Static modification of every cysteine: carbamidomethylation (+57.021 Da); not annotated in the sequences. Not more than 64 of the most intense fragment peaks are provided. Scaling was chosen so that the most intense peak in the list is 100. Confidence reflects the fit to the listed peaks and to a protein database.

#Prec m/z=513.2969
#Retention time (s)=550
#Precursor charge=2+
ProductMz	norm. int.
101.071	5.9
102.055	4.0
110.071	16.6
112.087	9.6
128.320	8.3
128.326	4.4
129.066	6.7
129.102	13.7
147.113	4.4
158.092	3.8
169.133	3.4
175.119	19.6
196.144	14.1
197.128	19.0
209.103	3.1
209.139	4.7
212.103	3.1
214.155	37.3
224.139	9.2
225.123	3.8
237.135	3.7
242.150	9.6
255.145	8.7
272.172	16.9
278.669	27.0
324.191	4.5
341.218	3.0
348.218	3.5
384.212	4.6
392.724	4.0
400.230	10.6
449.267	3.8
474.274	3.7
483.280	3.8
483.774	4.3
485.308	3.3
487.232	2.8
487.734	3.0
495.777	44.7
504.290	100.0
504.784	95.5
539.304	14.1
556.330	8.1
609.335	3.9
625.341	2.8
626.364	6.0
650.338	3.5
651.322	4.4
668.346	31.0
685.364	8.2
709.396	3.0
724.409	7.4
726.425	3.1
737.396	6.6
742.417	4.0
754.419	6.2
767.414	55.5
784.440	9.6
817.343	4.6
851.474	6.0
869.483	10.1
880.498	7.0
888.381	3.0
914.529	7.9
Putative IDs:
- QIVERQPR - near certain, 99%
Formula: C43H76N16O13
Calculated monoisotopic mass: 1024.5778 Da
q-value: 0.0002
Protein match: FAS-associated factor 1 (FAF1, Q9UNN5)
Taxon: Homo sapiens
Precursor neutral mass: 1024.579 Da
Order taken from the database: none
Fragment assignments: a1 at 101.071 | imm E at 102.055 | imm R-NH3 at 112.087 | y1-NH3 at 158.092 | y1 at 175.119 | a2 at 214.155 | b2-H2O at 224.139 | b2-NH3 at 225.123 | b2 at 242.150 | y2-NH3 at 255.145 | y2 at 272.172 | y4(2+) at 278.669 | b3-NH3 at 324.191 | b3 at 341.218 | y6-NH3(2+) at 384.212 | y6(2+) at 392.724 | y3 at 400.230 | y7(2+) at 449.267 | precursor-H2O(2+) at 504.290 | precursor-NH3(2+) at 504.784 | y4-NH3 at 539.304 | y4 at 556.330 | b5-NH3 at 609.335 | b5 at 626.364 | y5-NH3 at 668.346 | a6 at 726.425 | b6-NH3 at 737.396 | b6 at 754.419 | y6-NH3 at 767.414 | y6 at 784.440 | b7 at 851.474 | y7-NH3 at 880.498

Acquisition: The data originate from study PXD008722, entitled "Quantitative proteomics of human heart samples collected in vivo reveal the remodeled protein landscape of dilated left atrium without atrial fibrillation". The sample under study is from Homo sapiens. Sample conditions: material: right atrium biopsy; clinical group: mitral valve regurgitation; fraction: 1. Digest: trypsin. Mass spectrometer: Q Exactive. Fragmentation method: HCD.